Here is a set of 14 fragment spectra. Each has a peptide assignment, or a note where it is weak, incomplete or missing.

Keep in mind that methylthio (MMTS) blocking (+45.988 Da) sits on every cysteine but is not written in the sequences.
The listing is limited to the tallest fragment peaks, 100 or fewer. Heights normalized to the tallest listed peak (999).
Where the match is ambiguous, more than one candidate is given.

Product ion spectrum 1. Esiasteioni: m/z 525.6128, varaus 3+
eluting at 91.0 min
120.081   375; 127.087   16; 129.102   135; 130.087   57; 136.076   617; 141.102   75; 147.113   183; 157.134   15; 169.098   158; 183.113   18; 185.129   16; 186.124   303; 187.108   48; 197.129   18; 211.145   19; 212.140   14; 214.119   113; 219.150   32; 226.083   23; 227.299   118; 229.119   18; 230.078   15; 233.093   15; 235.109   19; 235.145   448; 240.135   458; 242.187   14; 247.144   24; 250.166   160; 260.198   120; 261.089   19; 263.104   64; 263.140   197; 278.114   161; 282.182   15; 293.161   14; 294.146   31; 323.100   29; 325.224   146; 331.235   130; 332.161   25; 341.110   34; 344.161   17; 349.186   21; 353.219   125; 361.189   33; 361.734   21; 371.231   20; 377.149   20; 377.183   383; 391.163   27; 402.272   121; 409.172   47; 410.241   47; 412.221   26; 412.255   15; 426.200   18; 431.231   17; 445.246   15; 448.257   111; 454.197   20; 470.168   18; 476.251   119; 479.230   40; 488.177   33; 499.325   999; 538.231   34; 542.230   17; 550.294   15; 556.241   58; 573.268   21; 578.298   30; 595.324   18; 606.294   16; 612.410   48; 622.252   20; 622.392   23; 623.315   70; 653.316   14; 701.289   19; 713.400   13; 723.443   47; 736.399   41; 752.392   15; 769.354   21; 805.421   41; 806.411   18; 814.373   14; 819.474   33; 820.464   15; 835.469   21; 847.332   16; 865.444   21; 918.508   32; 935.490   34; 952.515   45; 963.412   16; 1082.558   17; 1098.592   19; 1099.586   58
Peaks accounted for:
120.081 → F immonium
129.102 → y1-H2O
130.087 → y1-NH3
136.076 → Y immonium
141.102 → int PA-CO
147.113 → y1
157.134 → int AL-CO
169.098 → int PA
185.129 → int AL
186.124 → int NV-CO
211.145 → int LP
214.119 → int NV
219.150 → int VF-CO
226.083 → int N[Ammonia-loss]Q
235.109 → int FD-CO
235.145 → a2
240.135 → int PAA
242.187 → y2-H2O
247.144 → int VF
250.166 → y5^2
260.198 → y2
263.104 → int FD
263.140 → b2
278.114 → int YN
282.182 → int LPA
331.235 → y3
341.110 → int DN[Ammonia-loss]Q
349.186 → a3
353.219 → int LPAA
361.189 → int NVF
377.183 → b3
402.272 → y4
410.241 → int QLPA
448.257 → a4
454.197 → int DN[Ammonia-loss]QL
476.251 → b4
488.177 → int FDN[Ammonia-loss]Q
499.325 → y5
550.294 → y10^2
595.324 → a5
606.294 → b5-NH3
612.410 → y6
623.315 → b5
723.443 → y7-NH3
820.464 → y8-NH3
935.490 → y9-NH3
952.515 → y9
1082.558 → y10-NH3
1099.586 → y10
Proposed peptide: VYNVFDN[Ammonia-loss]QLPAALK
ID confidence: about even
Could also be: VYNVFDNQ[Ammonia-loss]LPAALK (less likely)

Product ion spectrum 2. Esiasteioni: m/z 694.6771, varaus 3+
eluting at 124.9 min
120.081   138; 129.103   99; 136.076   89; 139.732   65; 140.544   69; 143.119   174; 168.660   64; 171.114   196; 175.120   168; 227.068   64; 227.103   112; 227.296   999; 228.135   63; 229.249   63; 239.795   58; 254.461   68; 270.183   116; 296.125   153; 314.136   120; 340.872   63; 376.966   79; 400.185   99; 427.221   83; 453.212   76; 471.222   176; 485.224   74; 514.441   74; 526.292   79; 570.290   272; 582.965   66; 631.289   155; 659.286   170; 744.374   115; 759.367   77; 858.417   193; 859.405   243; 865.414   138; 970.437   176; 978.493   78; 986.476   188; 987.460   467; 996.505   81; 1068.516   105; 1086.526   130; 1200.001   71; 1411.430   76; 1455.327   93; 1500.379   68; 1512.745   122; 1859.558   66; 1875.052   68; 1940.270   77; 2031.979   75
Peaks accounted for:
143.119 → a2
171.114 → b2
175.120 → y1
270.183 → b3
296.125 → int PES-H2O
314.136 → int PES
400.185 → int VDGQ
427.221 → int PESI
485.224 → y4-NH3
526.292 → int PESIV
570.290 → b6
631.289 → y5
744.374 → y6
859.405 → y7
865.414 → b9-H2O
970.437 → y8-NH3
978.493 → b10-H2O
987.460 → y8
996.505 → b10
1068.516 → y9-H2O
1086.526 → y9
1512.745 → y13
Proposed peptide: VAVDGQPESIVQDIEN[Ammonia-loss]MVR
ID confidence: more likely than not

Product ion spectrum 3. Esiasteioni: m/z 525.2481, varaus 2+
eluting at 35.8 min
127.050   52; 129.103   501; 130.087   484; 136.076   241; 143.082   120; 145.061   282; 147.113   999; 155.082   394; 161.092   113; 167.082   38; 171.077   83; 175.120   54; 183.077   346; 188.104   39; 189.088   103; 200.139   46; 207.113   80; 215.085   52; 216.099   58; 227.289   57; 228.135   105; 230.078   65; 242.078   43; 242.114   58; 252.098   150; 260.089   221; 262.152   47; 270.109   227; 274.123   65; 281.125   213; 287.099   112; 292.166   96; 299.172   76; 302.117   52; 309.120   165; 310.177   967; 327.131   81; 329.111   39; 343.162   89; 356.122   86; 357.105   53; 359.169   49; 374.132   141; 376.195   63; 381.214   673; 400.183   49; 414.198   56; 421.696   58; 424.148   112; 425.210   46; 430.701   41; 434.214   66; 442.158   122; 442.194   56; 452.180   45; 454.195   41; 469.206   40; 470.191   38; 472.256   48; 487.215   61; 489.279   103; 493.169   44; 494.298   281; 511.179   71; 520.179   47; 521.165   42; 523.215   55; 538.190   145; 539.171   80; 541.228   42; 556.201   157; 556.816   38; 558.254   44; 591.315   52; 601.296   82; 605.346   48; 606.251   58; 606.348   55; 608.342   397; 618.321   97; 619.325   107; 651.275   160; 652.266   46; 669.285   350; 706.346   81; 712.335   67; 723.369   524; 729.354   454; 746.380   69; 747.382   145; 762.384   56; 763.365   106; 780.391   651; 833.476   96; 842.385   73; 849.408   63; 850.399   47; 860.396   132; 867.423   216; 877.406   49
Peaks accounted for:
127.050 → int SG-H2O
129.103 → y1-H2O
130.087 → y1-NH3
136.076 → Y immonium
145.061 → int SG
147.113 → y1
155.082 → a2
183.077 → b2
200.139 → int NL-CO
216.099 → int ASG
228.135 → int NL
230.078 → int DN
242.078 → int SGD-H2O
242.114 → a3
252.098 → b3-H2O
260.089 → int SGD
270.109 → b3
287.099 → int GDN
292.166 → y2-H2O
299.172 → int NLA
309.120 → b4-H2O
310.177 → y2
327.131 → b4
343.162 → int DNL
374.132 → int SGDN
381.214 → y3
400.183 → int GDNL
414.198 → int DNLA
424.148 → b5-H2O
425.210 → y8-H2O^2
434.214 → y8^2
442.158 → b5
494.298 → y4
538.190 → b6-H2O
539.171 → b6-NH3
556.201 → b6
591.315 → y5-NH3
608.342 → y5
651.275 → b7-H2O
669.285 → b7
706.346 → y6-NH3
723.369 → y6
762.384 → y7-H2O
763.365 → y7-NH3
780.391 → y7
849.408 → y8-H2O
850.399 → y8-NH3
867.423 → y8
Proposed peptide: [Glu->pyro-Glu]-EASGDNLAYK
ID confidence: more likely than not

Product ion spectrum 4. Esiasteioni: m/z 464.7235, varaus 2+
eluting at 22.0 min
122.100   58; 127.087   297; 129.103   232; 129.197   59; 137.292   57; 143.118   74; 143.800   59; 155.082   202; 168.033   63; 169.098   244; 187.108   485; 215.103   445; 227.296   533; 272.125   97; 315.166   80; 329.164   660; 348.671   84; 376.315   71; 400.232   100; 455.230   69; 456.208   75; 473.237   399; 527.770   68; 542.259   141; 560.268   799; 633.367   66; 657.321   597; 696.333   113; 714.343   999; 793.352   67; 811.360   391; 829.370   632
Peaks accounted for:
127.087 → int GP-CO
129.103 → y1-H2O
155.082 → int GP
187.108 → a2
215.103 → b2
272.125 → b3
315.166 → y3
329.164 → y7^2
348.671 → y8-H2O^2
455.230 → y5-H2O
456.208 → b5
473.237 → y5
542.259 → y6-H2O
560.268 → y6
657.321 → y7
696.333 → y8-H2O
714.343 → y8
811.360 → y9-H2O
829.370 → y9
Proposed peptide: VDGPSSAE[Dehydrated]GK
ID confidence: about even
Could also be: VDGPSS[Dehydrated]AEGK (less likely); VDGPS[Dehydrated]SAEGK (less likely)

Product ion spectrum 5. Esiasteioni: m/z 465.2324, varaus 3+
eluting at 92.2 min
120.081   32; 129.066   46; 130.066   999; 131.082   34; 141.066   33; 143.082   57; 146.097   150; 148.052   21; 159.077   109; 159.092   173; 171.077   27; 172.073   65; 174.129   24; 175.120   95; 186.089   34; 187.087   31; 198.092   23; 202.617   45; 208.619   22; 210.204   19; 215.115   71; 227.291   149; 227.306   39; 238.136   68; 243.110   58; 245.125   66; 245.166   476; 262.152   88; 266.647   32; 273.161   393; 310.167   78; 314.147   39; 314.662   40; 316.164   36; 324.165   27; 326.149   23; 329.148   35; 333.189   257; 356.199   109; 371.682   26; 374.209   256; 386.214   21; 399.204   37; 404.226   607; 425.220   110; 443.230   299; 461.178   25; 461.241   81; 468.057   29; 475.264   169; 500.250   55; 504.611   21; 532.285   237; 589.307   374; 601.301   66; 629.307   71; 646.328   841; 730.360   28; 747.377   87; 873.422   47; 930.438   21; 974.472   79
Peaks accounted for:
120.081 → F immonium
129.066 → int GA
131.082 → int TG-CO
141.066 → int TG-H2O
143.082 → int AA
159.077 → int TG
159.092 → W immonium
172.073 → int GGG
175.120 → y1
186.089 → int GGA
202.617 → y4^2
238.136 → y5^2
243.110 → int GGGA
245.125 → y2-NH3
245.166 → a2
262.152 → y2
266.647 → y6^2
273.161 → b2
314.662 → y8-H2O^2
316.164 → y3-NH3
333.189 → y3
356.199 → b3-H2O
374.209 → b3
386.214 → y4-H2O
404.226 → y4
443.230 → b4-H2O
461.241 → b4
475.264 → y5
532.285 → y6
589.307 → y7
629.307 → b5-H2O
646.328 → y8
730.360 → b6-H2O
747.377 → y9
Proposed peptide: [Delta:H(2)C(2)]-VFTSWTGGGAAASR
ID confidence: highly likely

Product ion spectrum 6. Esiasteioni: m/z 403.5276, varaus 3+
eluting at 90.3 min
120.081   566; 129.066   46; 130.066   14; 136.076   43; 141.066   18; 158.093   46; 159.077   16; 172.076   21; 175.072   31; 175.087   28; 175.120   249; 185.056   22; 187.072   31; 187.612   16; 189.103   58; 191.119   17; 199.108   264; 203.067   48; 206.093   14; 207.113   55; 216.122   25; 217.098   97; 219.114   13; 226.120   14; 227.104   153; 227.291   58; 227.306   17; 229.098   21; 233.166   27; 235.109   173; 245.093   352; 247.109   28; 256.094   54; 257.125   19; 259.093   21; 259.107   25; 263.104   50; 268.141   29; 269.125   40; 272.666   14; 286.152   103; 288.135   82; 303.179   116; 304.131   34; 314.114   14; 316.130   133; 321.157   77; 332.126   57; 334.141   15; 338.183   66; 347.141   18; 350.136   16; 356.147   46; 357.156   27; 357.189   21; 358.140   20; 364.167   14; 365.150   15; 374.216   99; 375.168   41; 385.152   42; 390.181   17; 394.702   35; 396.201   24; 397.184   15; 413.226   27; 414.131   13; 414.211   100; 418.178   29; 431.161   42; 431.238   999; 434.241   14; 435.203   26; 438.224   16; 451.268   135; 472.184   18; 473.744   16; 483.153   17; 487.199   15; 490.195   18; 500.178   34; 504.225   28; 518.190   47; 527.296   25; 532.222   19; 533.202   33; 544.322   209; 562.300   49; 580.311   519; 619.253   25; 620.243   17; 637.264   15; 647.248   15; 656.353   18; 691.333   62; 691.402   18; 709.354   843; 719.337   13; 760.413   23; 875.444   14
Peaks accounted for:
120.081 → F immonium
129.066 → int GA
158.093 → y1-NH3
175.120 → y1
185.056 → int D[Dehydrated]S
187.612 → y3^2
191.119 → int FA-CO
216.122 → y4^2
219.114 → int FA
235.109 → a2
245.093 → b2-H2O
256.094 → int AD[Dehydrated]S
257.125 → int GAQ
263.104 → b2
272.666 → y5^2
286.152 → y2-NH3
303.179 → y2
314.114 → int D[Dehydrated]SF-H2O
316.130 → b3-H2O
332.126 → int D[Dehydrated]SF
334.141 → b3
357.189 → y3-NH3
374.216 → y3
413.226 → y4-H2O
414.211 → y4-NH3
431.161 → b4
431.238 → y4
438.224 → y8^2
473.744 → y9^2
490.195 → a5
500.178 → b5-H2O
518.190 → b5
527.296 → y5-NH3
544.322 → y5
647.248 → b6-H2O
760.413 → y7-H2O
875.444 → y8
Proposed peptide: DFAD[Dehydrated]SFLGAQR
ID confidence: about even
Could also be: DFADS[Dehydrated]FLGAQR (less likely)

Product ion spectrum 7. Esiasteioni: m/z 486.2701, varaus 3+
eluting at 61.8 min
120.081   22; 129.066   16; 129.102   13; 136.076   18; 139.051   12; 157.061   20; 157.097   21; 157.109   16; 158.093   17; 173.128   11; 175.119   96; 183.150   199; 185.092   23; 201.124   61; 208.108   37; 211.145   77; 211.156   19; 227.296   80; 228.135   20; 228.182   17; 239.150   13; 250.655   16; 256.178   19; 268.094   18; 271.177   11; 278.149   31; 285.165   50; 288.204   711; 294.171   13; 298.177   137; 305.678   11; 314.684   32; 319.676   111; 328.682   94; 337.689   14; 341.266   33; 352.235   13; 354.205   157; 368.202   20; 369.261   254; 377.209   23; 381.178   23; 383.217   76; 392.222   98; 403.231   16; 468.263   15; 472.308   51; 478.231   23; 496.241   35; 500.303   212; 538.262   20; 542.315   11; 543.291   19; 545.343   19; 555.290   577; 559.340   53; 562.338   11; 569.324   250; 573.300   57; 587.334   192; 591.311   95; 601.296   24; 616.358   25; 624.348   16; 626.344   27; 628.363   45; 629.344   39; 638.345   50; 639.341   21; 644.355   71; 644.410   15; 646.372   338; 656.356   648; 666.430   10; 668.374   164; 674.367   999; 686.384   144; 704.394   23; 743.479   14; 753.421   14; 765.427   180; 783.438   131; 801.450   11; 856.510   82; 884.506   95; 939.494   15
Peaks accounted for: no ion series assigned
Proposed peptide: none found

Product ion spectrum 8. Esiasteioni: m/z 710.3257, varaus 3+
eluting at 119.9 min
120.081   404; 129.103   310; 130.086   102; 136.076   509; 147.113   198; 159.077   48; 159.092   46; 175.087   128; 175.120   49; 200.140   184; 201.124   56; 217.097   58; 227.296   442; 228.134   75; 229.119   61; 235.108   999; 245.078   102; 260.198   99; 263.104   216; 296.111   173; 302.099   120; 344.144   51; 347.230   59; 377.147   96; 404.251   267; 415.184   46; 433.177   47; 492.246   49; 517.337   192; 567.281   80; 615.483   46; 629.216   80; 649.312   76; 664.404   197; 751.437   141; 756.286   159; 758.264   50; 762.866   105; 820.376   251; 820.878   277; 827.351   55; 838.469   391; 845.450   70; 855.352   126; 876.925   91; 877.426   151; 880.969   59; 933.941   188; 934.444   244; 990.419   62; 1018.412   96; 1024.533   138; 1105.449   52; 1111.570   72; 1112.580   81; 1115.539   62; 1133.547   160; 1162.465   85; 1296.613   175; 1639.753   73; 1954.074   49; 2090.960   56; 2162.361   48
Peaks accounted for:
120.081 → F immonium
129.103 → y1-H2O
130.086 → y1-NH3
136.076 → Y immonium
147.113 → y1
200.140 → int NI-CO
201.124 → int SL
228.134 → int NI
229.119 → int ID
235.108 → a2
260.198 → y2
263.104 → b2
347.230 → y3
377.147 → b3
404.251 → y4
517.337 → y5
664.404 → y6
751.437 → y7
756.286 → b6
762.866 → y14^2
820.376 → y15^2
820.878 → y15^2 iso1
838.469 → y8
855.352 → b7
876.925 → y16^2
877.426 → y16^2 iso1
933.941 → y17^2
934.444 → y17^2 iso1
990.419 → a8
1018.412 → b8
1024.533 → y10
1105.449 → b9
1111.570 → y11
1112.580 → y11 iso1
1162.465 → b10
1639.753 → y15
Proposed peptide: DFNIDEVYSGESSFIGSLK and a sodium ion in place of a proton (+21.982 Da), position not fixed by the fragments
ID confidence: highly likely

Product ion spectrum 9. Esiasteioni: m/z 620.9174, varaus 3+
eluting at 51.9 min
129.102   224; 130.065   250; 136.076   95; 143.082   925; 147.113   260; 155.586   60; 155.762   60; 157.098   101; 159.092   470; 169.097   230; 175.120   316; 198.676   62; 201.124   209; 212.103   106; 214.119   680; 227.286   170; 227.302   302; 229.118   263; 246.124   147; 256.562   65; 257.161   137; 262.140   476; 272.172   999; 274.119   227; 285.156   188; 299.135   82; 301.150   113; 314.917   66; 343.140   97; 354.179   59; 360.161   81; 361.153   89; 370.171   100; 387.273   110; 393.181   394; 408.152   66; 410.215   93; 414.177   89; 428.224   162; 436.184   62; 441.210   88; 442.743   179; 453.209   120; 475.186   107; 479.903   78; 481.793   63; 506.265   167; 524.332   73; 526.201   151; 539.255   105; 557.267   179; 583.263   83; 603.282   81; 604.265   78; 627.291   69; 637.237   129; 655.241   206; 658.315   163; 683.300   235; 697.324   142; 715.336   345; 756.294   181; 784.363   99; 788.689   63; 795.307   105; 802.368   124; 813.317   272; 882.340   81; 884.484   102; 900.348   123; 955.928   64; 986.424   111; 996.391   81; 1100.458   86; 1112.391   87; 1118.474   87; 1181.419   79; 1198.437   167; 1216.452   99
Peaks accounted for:
143.082 → b2
159.092 → W immonium
175.120 → y1
214.119 → b3
246.124 → int SW-CO
257.161 → a4
272.172 → y2
274.119 → int SW
285.156 → b4
301.150 → int AAAS
343.140 → int SSW-H2O
354.179 → b5-H2O
361.153 → int SSW
428.224 → y4-H3PO4
441.210 → b6-H2O
526.201 → y4
557.267 → y5-H3PO4
627.291 → b7-H2O
637.237 → y5-H2O
655.241 → y5
658.315 → y6-H3PO4
715.336 → y7-H3PO4
756.294 → y6
795.307 → y7-H2O
802.368 → y8-H3PO4
813.317 → y7
882.340 → y8-H2O
900.348 → y8
1112.391 → y10-NH3
1118.474 → y11-H3PO4
1198.437 → y11-H2O
1216.452 → y11
Proposed peptide: AAAASSWSDNSGTESS[Phospho]PR
ID confidence: highly likely

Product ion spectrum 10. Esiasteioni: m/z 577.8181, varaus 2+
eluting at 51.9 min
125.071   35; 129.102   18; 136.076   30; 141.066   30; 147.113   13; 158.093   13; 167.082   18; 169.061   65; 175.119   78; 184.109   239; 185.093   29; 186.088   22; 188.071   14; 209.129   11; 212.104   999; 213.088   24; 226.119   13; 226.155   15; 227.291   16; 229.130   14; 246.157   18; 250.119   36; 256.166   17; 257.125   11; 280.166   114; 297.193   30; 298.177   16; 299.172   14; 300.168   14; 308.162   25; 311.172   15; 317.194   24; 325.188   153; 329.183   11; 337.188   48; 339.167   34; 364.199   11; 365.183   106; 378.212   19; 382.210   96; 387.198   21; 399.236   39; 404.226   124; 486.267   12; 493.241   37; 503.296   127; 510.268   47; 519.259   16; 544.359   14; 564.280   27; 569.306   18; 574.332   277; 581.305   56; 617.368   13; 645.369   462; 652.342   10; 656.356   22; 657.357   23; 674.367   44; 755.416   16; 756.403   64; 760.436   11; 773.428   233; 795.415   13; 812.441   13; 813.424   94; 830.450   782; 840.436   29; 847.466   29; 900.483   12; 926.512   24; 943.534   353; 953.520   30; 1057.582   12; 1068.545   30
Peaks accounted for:
158.093 → y1-NH3
175.119 → y1
184.109 → a2
186.088 → int GQ
212.104 → b2
229.130 → y2-NH3
246.157 → y2
257.125 → int GQA
297.193 → a3
299.172 → int LGQ
300.168 → y3-NH3
308.162 → b3-NH3
317.194 → y3
325.188 → b3
329.183 → int AAVS
364.199 → b4-H2O
365.183 → b4-NH3
378.212 → y8-H2O^2
382.210 → b4
387.198 → y4-NH3
404.226 → y4
486.267 → y5-NH3
493.241 → b5-NH3
503.296 → y5
510.268 → b5
564.280 → b6-NH3
569.306 → precursor-NH3^2
574.332 → y6
581.305 → b6
645.369 → y7
652.342 → b7
755.416 → y8-H2O
756.403 → y8-NH3
773.428 → y8
812.441 → y9-H2O
813.424 → y9-NH3
830.450 → y9
926.512 → y10-NH3
943.534 → y10
1057.582 → y11
Proposed peptide: [Delta:H(2)C(2)]-ANLGQAAVSAAR
ID confidence: more likely than not

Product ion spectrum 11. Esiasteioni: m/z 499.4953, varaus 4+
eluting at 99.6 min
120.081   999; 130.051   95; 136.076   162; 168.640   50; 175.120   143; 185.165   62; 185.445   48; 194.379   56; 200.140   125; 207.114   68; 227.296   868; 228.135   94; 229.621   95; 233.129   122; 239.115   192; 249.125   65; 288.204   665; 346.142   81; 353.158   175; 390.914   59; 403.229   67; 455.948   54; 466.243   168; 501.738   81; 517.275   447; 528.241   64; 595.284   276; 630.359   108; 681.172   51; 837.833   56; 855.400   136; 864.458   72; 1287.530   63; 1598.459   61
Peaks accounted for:
120.081 → F immonium
136.076 → Y immonium
175.120 → y1
200.140 → int NL-CO
228.135 → int NL
239.115 → b2
288.204 → y2
353.158 → b3
403.229 → y3
466.243 → b4
501.738 → b8^2
517.275 → y4
595.284 → b5
630.359 → y5
855.400 → b7
864.458 → y7
Proposed peptide: THNLEPYFESFINN[Deamidated]LR
ID confidence: almost certain

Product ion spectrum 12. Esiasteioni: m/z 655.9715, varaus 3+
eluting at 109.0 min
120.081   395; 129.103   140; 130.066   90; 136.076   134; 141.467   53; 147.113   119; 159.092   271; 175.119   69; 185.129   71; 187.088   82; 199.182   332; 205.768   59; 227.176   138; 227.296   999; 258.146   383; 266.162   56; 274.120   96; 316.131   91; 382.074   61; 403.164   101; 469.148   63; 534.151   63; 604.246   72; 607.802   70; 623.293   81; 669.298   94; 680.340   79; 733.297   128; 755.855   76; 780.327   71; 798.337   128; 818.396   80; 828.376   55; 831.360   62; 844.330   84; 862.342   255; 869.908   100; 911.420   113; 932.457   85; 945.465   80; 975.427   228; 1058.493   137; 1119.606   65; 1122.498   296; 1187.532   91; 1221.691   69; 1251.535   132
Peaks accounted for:
120.081 → F immonium
159.092 → W immonium
175.119 → y1
258.146 → b3
403.164 → int SWE
604.246 → y4
733.297 → y5
798.337 → y12^2
844.330 → y6-H2O
862.342 → y6
911.420 → y14^2
975.427 → y7
1122.498 → y8
1251.535 → y9
Proposed peptide: SGLLASWEFLEEHM[Dioxidation]ER
ID confidence: highly likely

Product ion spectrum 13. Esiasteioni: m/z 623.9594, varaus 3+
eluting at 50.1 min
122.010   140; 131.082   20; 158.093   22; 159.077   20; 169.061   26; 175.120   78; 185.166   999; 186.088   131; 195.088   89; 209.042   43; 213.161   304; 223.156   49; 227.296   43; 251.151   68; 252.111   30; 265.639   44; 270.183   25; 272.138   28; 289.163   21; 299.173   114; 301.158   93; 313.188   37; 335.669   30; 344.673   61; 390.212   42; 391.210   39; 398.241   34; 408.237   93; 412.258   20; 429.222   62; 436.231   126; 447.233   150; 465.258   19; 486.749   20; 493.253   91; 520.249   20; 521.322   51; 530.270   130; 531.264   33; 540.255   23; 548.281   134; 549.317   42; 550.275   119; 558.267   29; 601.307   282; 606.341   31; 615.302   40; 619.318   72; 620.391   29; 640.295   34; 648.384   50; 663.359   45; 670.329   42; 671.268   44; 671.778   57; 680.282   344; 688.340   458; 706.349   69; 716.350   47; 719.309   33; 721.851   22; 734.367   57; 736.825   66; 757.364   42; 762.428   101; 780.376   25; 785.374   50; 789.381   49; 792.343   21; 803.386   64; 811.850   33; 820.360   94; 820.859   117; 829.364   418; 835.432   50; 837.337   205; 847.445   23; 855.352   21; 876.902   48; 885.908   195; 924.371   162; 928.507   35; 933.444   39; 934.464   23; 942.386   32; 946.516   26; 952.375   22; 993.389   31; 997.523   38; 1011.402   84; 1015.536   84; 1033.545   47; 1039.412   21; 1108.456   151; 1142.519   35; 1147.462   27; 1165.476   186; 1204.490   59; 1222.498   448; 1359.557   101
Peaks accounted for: no ion series assigned
Proposed peptide: no peptide assigned

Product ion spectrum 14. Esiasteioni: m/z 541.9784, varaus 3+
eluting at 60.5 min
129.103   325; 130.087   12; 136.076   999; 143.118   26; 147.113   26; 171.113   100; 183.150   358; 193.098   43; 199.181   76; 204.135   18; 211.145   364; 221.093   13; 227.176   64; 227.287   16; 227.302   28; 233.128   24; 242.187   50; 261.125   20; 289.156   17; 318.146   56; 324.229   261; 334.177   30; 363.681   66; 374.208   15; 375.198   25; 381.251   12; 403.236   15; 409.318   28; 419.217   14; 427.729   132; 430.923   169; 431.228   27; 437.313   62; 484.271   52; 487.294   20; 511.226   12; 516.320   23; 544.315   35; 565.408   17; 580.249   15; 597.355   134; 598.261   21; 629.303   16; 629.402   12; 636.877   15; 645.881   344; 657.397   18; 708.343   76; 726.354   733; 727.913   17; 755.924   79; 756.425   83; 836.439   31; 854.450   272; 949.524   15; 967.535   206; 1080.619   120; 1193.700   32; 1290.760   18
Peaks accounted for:
129.103 → y1-H2O
130.087 → y1-NH3
136.076 → Y immonium
143.118 → a2
147.113 → y1
171.113 → b2
183.150 → int PI-CO
193.098 → int GY-CO
199.181 → int II-CO
204.135 → y2
211.145 → int PI
221.093 → int GY
227.176 → int II
233.128 → int YP-CO
242.187 → int IK
261.125 → int YP
318.146 → int GYP
324.229 → int PII
334.177 → b3
363.681 → y8^2
374.208 → int YPI
375.198 → y5
403.236 → a4
419.217 → y9-NH3^2
427.729 → y9^2
430.923 → y13^3
431.228 → b4
437.313 → int PIII
484.271 → y10^2
487.294 → int YPII
511.226 → y6-NH3
516.320 → a5
544.315 → b5
565.408 → int PIIIK
597.355 → y12^2
629.303 → y7
629.402 → a6
636.877 → y13-H2O^2
645.881 → y13^2
657.397 → b6
708.343 → y8-H2O
726.354 → y8
755.924 → y15^2
756.425 → y15^2 iso1
836.439 → y9-H2O
854.450 → y9
949.524 → y10-H2O
967.535 → y10
1080.619 → y11
1193.700 → y12
1290.760 → y13
Proposed peptide: IGYPIIIKPTH[Oxidation]GGGGK
ID confidence: more likely than not

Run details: Species: Arabidopsis thaliana. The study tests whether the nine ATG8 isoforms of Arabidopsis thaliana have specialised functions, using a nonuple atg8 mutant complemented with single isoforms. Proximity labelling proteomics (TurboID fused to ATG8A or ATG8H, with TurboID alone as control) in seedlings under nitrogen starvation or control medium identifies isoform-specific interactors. Conditions of this sample: strain: Col-0; material: seedlings, 7-day-old; extract: streptavidin pull-down of biotinylated proteins, on-bead trypsin digest. Protein digestion was performed with trypsin. Note that the data were acquired on Orbitrap Exploris 480 with HCD fragmentation.